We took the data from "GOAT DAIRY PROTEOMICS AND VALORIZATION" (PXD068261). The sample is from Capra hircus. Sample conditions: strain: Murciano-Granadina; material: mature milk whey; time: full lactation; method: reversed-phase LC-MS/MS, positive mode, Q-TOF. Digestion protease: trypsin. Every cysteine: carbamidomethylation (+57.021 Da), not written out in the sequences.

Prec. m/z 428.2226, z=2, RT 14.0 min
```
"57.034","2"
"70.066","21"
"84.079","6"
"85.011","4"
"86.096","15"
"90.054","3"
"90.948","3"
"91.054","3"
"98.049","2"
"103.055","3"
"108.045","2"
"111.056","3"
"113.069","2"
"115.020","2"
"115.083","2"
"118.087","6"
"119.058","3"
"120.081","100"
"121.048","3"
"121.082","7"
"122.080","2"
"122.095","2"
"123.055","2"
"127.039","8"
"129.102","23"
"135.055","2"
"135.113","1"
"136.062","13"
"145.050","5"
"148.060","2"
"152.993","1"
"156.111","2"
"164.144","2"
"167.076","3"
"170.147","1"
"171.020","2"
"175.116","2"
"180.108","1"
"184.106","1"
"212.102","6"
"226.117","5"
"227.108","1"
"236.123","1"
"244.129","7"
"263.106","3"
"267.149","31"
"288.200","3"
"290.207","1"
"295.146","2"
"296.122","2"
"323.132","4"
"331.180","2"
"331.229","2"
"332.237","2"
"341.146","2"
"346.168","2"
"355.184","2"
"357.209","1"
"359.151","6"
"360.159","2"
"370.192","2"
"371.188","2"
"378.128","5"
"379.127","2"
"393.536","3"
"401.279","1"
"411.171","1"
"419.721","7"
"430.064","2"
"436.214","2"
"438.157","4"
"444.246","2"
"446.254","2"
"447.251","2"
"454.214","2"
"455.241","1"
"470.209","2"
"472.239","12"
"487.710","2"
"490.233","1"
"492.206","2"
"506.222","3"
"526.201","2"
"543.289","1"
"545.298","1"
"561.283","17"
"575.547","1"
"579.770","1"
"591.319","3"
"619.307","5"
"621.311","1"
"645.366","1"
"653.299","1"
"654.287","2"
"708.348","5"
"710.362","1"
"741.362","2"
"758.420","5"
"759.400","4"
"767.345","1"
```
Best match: FFDDKIA
Certainty: moderate
Competing matches: -
Neutral mass: 854.431 Da
Ions assigned: 90.054 is y_1; 331.229 is y_3; 446.254 is y_4; 561.283 is y_5; 708.348 is y_6; 295.146 is b_2; 653.299 is b_5; 346.168 is y_6-NH3²⁺; 267.149 is a_2; 357.209 is internal-DKI; 359.151 is internal-DDK; 378.128 is internal-FDD; 472.239 is internal-DDKI; 506.222 is internal-FDDK; 84.079 is K-NH3 immonium; 86.096 is L/I immonium; 120.081 is F immonium; 121.082 is F immonium 13C